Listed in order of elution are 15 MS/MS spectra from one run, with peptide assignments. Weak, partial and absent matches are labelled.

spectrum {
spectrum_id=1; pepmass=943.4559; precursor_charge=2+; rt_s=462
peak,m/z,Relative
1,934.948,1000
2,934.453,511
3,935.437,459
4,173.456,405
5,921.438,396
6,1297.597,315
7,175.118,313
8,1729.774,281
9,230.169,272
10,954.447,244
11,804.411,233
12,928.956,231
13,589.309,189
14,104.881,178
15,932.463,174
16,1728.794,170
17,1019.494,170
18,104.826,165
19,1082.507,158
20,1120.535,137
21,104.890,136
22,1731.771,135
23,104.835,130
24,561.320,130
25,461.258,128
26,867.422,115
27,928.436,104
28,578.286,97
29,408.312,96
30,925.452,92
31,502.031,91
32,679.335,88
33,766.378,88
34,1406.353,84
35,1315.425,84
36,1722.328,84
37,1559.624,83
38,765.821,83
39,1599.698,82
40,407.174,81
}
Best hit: [TMT6plex]-GSSQSQQSTSTGSSTAR (confidence 0.99)
Calculated mass: 1884.8976 Da
Explained intensity: 55%
Residues whose order the peaks leave open: S5-Q6, G12-A16
Assigned peaks: 175.118 is y1+, 230.169 is tag ion, 461.258 is b3+, 561.320 is a4+, 578.286 is y6+, 589.309 is b4+, 679.335 is y7+, 766.378 is y8+, 804.411 is b6+, 867.422 is y9+, 932.463 is b7+, 934.453 is precursor-H2O++, 934.948 is precursor-NH3++, 954.447 is y10+, 1019.494 is b8+, 1082.507 is y11+, 1120.535 is b9+, 1297.597 is y13+, 1599.698 is y16+

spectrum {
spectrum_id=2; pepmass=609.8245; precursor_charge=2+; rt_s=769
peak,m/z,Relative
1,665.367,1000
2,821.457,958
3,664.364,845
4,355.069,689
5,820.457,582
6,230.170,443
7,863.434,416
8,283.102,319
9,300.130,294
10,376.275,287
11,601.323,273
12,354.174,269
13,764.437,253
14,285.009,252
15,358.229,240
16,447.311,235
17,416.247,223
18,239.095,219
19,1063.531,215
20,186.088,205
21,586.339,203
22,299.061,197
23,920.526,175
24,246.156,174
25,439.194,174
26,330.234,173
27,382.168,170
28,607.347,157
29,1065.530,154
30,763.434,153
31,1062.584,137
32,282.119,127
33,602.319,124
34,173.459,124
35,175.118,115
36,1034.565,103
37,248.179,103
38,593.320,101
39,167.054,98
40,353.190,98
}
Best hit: QGNVGVGC[Carbamidomethyl]AK[TMT6plex] (confidence 0.99)
Calculated mass: 1217.6389 Da
Explained intensity: 36%
Residues whose order the peaks leave open: Q1-G2
Assigned peaks: 186.088 is b2+, 230.170 is tag ion, 282.119 is b3-H2O+, 283.102 is b3-NH3+, 300.130 is b3+, 376.275 is y1+, 382.168 is b4-NH3+, 439.194 is b5-NH3+, 447.311 is y2+, 607.347 is y3+, 664.364 is y4+, 763.434 is y5+, 820.457 is y6+

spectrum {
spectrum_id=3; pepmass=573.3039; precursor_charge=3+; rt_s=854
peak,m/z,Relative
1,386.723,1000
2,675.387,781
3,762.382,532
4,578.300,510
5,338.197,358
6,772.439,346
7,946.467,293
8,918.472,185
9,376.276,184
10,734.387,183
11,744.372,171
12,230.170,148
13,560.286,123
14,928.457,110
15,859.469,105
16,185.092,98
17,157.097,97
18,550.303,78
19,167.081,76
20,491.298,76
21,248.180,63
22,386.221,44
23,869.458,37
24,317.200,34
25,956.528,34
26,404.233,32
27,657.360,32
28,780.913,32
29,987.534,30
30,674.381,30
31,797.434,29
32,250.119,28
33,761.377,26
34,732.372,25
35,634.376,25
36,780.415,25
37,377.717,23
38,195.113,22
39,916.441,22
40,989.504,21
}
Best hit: [TMT6plex]-SSSSPSPSPPSDK[TMT6plex] (confidence 0.99)
Calculated mass: 1716.8936 Da
Explained intensity: 93%
Residues whose order the peaks leave open: P5-S6, P10-S11
Assigned peaks: 157.097 is int SP-CO, 167.081 is int SP-H2O, 185.092 is int SP, 195.113 is int PP, 230.170 is tag ion, 317.200 is b1+, 338.197 is y4++, 376.276 is y1+, 377.717 is y5-H2O++, 386.221 is b2-H2O+, 386.723 is y5++, 404.233 is b2+, 491.298 is y2+, 550.303 is a4+, 560.286 is b4-H2O+, 578.300 is b4+, 675.387 is y4+, 734.387 is a6+, 744.372 is b6-H2O+, 762.382 is b6+, 772.439 is y5+, 859.469 is y6+, 918.472 is a8+, 928.457 is b8-H2O+, 946.467 is b8+, 956.528 is y7+

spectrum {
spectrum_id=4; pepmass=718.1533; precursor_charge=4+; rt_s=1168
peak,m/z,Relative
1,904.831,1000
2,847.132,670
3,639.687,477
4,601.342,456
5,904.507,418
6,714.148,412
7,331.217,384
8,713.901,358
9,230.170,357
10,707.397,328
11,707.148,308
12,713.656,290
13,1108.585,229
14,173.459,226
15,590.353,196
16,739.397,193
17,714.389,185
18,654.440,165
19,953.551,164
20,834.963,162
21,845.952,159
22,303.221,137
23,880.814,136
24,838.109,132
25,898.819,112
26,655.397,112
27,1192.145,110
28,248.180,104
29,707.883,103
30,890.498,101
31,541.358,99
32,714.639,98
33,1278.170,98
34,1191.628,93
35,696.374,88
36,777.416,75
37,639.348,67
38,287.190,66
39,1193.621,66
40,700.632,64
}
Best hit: not identified

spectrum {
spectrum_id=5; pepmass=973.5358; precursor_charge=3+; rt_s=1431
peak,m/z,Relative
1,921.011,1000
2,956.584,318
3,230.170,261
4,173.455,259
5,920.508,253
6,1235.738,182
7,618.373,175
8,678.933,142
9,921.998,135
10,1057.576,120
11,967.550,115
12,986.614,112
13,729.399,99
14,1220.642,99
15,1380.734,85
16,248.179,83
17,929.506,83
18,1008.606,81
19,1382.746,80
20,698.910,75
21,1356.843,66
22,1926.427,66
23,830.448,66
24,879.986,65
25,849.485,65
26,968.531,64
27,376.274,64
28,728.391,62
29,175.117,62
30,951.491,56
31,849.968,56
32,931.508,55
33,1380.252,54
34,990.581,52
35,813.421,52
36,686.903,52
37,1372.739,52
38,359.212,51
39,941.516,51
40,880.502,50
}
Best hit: [TMT6plex]-ELQETVQYPVEHPEK[TMT6plex]FEK[TMT6plex] at M+1 (confidence 0.99)
Calculated mass: 2916.5842 Da
Explained intensity: 28%
Residues whose order the peaks leave open: L2-E4, P9-E11, P13-E17
Assigned peaks: 230.170 is tag ion, 359.212 is b1+, 376.274 is y1+, 618.373 is y6++, 686.903 is y7++, 729.399 is b4+, 813.421 is b5-NH3+, 830.448 is b5+, 849.485 is y10++, 929.506 is b6+, 1057.576 is b7+, 1220.642 is b8+, 1235.738 is y6+

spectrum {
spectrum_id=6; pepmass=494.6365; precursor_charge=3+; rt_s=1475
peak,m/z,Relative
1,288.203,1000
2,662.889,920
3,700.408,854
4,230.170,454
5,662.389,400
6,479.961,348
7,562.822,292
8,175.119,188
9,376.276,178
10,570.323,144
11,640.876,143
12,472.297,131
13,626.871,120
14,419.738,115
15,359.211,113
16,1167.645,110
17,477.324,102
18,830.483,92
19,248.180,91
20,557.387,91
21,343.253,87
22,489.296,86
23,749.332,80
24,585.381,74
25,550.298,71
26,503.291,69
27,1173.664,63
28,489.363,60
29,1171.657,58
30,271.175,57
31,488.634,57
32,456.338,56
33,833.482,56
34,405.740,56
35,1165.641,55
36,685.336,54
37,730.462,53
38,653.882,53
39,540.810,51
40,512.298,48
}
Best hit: [TMT6plex]-LITVTPETK[TMT6plex], carrying a sodium ion in place of a proton (+21.982 Da) at an undetermined site (confidence 0.40); or [TMT6plex]-EILPELNRLR (confidence 0.15)
More than one peptide fits the precursor and some of the fragments.
Assigned peaks for the leading candidate: 230.170 is tag ion, 343.253 is b1+, 376.276 is y1+, 456.338 is b2+, 477.324 is y2+, 488.634 is precursor-H2O+++, 557.387 is b3+, 570.323 is y8++

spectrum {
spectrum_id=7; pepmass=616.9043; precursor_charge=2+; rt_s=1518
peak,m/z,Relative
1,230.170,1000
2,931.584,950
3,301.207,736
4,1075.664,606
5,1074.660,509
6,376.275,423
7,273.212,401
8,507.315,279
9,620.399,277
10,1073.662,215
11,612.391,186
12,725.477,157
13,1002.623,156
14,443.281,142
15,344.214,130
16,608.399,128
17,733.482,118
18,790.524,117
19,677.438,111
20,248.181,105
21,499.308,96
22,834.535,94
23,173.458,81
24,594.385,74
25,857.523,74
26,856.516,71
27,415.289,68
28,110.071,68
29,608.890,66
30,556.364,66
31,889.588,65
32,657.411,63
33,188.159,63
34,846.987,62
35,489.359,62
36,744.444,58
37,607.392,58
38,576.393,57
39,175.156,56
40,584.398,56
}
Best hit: [TMT6plex]-APTILMK[TMT6plex] at M+1 (confidence 0.90)
Calculated mass: 1230.7776 Da
Explained intensity: 62%
Residues whose order the peaks leave open: none
Assigned peaks: 230.170 is tag ion, 273.212 is a1+, 301.207 is b1+, 376.275 is y1+, 499.308 is b3+, 507.315 is y2+, 584.398 is a4+, 594.385 is b4-H2O+, 607.392 is precursor-H2O++, 612.391 is b4+, 620.399 is y3+, 725.477 is b5+, 733.482 is y4+, 834.535 is y5+, 856.516 is b6+, 857.523 is b6+ isotope, 931.584 is y6+

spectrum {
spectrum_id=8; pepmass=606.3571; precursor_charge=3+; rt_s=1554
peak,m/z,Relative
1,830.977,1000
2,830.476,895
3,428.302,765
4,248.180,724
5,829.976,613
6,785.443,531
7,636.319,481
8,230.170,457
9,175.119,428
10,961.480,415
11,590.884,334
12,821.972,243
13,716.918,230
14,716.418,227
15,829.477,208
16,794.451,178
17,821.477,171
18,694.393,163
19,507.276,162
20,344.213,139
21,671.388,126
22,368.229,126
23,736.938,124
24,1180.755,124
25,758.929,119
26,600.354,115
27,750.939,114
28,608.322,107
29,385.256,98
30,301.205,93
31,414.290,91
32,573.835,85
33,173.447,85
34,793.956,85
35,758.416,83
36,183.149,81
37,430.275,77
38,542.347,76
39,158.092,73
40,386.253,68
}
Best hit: [TMT6plex]-NYEPLDLK[TMT6plex]PLR at M+1 (confidence 0.90)
Calculated mass: 1815.0660 Da
Explained intensity: 47%
Residues whose order the peaks leave open: P4-D6, L7-K8, P9-L10
Assigned peaks: 158.092 is y1-NH3+, 175.119 is y1+, 230.170 is tag ion, 344.213 is b1+, 368.229 is y3-NH3+, 385.256 is y3+, 428.302 is y5++, 507.276 is b2+, 590.884 is y8++, 600.354 is precursor-NH3+++, 608.322 is a3+, 636.319 is b3+, 716.418 is b8++, 716.918 is b8++ isotope, 736.938 is y10++, 821.477 is b10++, 821.972 is b10++ isotope, 961.480 is b6+, 1180.755 is y8+

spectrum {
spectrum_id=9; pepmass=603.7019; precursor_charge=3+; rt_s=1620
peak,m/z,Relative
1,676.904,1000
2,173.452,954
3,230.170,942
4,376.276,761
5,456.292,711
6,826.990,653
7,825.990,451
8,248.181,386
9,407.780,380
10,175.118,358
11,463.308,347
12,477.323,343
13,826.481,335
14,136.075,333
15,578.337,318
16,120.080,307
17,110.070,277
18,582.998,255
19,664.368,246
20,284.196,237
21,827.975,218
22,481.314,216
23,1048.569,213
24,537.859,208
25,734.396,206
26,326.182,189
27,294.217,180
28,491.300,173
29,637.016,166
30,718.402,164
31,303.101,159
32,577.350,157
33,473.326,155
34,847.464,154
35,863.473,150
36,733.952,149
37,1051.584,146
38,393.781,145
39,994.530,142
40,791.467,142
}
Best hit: [TMT6plex]-K[TMT6plex]VQFIYDLPAR at M+1 (confidence 0.99)
Calculated mass: 1807.0762 Da
Explained intensity: 39%
Residues whose order the peaks leave open: V2-Q3, Y6-D7, L8-A10
Assigned peaks: 120.080 is imm. F, 136.075 is imm. Y, 175.118 is y1+, 230.170 is tag ion, 294.217 is b1++, 326.182 is y3-NH3+, 407.780 is b3++, 456.292 is y4+, 481.314 is b4++, 537.859 is b5++, 676.904 is b7++, 847.464 is y7+, 994.530 is y8+

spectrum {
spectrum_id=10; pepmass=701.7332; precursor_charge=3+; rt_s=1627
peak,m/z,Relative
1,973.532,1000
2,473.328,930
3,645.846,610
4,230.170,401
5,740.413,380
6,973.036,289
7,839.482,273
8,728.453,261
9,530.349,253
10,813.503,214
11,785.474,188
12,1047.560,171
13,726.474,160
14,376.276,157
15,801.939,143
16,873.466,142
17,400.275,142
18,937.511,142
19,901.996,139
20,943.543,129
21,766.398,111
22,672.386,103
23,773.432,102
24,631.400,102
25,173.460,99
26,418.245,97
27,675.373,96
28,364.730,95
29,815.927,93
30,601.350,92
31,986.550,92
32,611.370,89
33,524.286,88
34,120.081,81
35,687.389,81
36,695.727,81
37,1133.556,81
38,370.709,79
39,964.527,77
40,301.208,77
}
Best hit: [TMT6plex]-AGSGVATLGLPDSPGVPK[TMT6plex] with a sodium ion in place of a proton (+21.982 Da); the site is not settled (confidence 0.90)
Assigned peaks: 230.170 is tag ion, 301.208 is b1+, 376.276 is y1+, 473.328 is y2+, 524.286 is y8++, 601.350 is b5+, 672.386 is b6+, 695.727 is precursor-H2O+++, 726.474 is y5+, 773.432 is b7+, 813.503 is y6+, 901.996 is y17++, 943.543 is b9+, 1047.560 is y8+

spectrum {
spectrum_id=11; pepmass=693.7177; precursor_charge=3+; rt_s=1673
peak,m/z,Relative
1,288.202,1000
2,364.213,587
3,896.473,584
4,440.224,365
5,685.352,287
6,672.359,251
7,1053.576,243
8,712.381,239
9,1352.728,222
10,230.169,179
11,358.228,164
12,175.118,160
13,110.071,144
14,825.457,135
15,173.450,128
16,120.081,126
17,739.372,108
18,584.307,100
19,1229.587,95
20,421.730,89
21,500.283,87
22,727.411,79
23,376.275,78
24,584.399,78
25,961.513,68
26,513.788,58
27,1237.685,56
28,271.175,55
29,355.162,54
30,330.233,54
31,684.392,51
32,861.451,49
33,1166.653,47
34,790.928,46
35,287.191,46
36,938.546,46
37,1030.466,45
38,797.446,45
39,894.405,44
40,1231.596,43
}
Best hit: [TMT6plex]-GAPEQILDLAN[Deamidated]ARPDLR (confidence 0.99)
Calculated mass: 2078.1323 Da
Explained intensity: 73%
Residues whose order the peaks leave open: P3-Q5, A12-R13, P14-D15
Assigned peaks: 175.118 is y1+, 230.169 is tag ion, 271.175 is y2-NH3+, 287.191 is b1+, 288.202 is y2+, 330.233 is a2+, 355.162 is int PEQ, 358.228 is b2+, 364.213 is y6++, 421.730 is y7++, 440.224 is int N[Deamidated]ARP, 500.283 is y4+, 513.788 is y9++, 684.392 is y12++, 712.381 is b5+, 727.411 is y6+, 825.457 is b6+, 861.451 is y15++, 896.473 is b15++, 938.546 is b7+, 1053.576 is b8+, 1166.653 is b9+, 1237.685 is b10+, 1352.728 is b11+

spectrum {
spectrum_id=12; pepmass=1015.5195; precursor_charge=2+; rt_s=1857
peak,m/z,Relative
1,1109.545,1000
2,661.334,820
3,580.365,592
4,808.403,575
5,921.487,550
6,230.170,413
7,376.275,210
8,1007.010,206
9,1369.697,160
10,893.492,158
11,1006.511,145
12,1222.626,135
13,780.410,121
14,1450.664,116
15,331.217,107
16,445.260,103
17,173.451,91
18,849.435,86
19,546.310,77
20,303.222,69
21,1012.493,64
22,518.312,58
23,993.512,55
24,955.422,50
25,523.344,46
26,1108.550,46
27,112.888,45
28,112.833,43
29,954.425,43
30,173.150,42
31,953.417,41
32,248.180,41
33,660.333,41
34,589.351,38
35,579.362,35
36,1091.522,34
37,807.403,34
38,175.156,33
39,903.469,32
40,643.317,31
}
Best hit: [TMT6plex]-TNTDFLPYN[Ammonia-loss]GDGFK[TMT6plex] (confidence 0.70)
Assigned peaks: 230.170 is tag ion, 303.222 is a1+, 331.217 is b1+, 376.275 is y1+, 445.260 is b2+, 518.312 is a3+, 523.344 is y2+, 546.310 is b3+, 580.365 is y3+, 661.334 is b4+, 780.410 is a5+, 808.403 is b5+, 849.435 is y6+, 893.492 is a6+, 903.469 is b6-H2O+, 921.487 is b6+, 1006.511 is precursor-H2O++, 1007.010 is precursor-NH3++, 1012.493 is y7+, 1109.545 is y8+, 1222.626 is y9+, 1369.697 is y10+, 1450.664 is b11+

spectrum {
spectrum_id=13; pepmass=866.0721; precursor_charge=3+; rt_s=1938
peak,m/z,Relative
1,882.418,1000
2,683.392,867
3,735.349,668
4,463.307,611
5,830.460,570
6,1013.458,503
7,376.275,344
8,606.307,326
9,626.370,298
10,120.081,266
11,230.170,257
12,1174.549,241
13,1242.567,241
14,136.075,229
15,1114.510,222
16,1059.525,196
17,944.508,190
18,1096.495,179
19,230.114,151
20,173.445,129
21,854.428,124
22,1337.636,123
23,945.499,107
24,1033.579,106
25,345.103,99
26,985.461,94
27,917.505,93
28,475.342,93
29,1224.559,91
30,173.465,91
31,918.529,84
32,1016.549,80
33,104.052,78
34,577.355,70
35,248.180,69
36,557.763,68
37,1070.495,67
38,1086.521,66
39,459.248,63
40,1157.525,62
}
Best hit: [TMT6plex]-FNDEFM[Oxidation]TQYDNN[Deamidated]FGYSK[TMT6plex] at M+1 (confidence 0.55); or [TMT6plex]-FNDEFM[Oxidation]TQYDN[Deamidated]NFGYSK[TMT6plex] at M+1 (confidence 0.30); or [TMT6plex]-FNDEFM[Oxidation]TQYDNNFGYSK[TMT6plex] at M+2 (confidence 0.05)
The extra dalton could be deamidation or an isotope peak.
Assigned peaks for the leading candidate: 104.052 is imm. M, 120.081 is imm. F, 136.075 is imm. Y, 230.114 is int TQ, 230.170 is tag ion, 345.103 is int DNN[Deamidated], 376.275 is y1+, 463.307 is y2+, 606.307 is b3+, 626.370 is y3+, 683.392 is y4+, 735.349 is b4+, 830.460 is y5+, 854.428 is a5+, 882.418 is b5+, 1059.525 is y7+, 1157.525 is y8-NH3+, 1174.549 is y8+

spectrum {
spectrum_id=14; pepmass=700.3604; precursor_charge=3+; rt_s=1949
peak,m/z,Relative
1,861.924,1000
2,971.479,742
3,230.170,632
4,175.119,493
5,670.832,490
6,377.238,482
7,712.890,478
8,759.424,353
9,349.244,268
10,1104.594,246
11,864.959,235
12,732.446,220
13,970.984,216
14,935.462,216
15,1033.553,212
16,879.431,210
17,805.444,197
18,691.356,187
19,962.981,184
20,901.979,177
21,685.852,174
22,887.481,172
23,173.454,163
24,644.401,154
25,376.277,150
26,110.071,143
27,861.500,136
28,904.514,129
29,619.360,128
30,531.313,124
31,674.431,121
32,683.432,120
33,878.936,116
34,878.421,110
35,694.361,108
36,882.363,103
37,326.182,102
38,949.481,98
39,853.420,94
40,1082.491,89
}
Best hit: unknown

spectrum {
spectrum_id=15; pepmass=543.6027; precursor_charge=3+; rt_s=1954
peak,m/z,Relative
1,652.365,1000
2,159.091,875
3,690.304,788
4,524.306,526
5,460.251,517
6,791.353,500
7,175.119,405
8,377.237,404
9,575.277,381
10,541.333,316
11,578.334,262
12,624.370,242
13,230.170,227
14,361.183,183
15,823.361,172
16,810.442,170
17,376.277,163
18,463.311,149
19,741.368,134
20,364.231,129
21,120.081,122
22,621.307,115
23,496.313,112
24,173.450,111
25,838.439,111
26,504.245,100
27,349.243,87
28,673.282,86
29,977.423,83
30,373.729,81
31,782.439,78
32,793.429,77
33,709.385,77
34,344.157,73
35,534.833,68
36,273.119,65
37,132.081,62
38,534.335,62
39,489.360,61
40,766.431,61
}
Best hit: [TMT6plex]-FFQWTN[Deamidated]DVADR (confidence 0.99)
Calculated mass: 1627.7834 Da
Explained intensity: 74%
Residues whose order the peaks leave open: A9-D10
Assigned peaks: 120.081 is imm. F, 159.091 is imm. W, 175.119 is y1+, 230.170 is tag ion, 273.119 is y2-NH3+, 344.157 is y3-NH3+, 349.243 is a1+, 361.183 is y3+, 377.237 is b1+, 460.251 is y4+, 496.313 is a2+, 524.306 is b2+, 575.277 is y5+, 624.370 is a3+, 652.365 is b3+, 673.282 is y6-NH3+, 690.304 is y6+, 791.353 is y7+, 838.439 is b4+, 977.423 is y8+

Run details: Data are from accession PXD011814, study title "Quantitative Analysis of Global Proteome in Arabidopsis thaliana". Sample source (organism): Arabidopsis thaliana. Liquid nitrogen grinding, urea lysis, TCA precipitation, trypsin digestion, TMT 6-plex labelling, high pH RP-HPLC into 18 fractions, nanoLC-MS/MS on Q Exactive with EASY-nLC 1000. Conditions of this sample: material: seedling. Peptides were generated by digestion with trypsin. Recorded with HCD fragmentation (instrument: Q Exactive).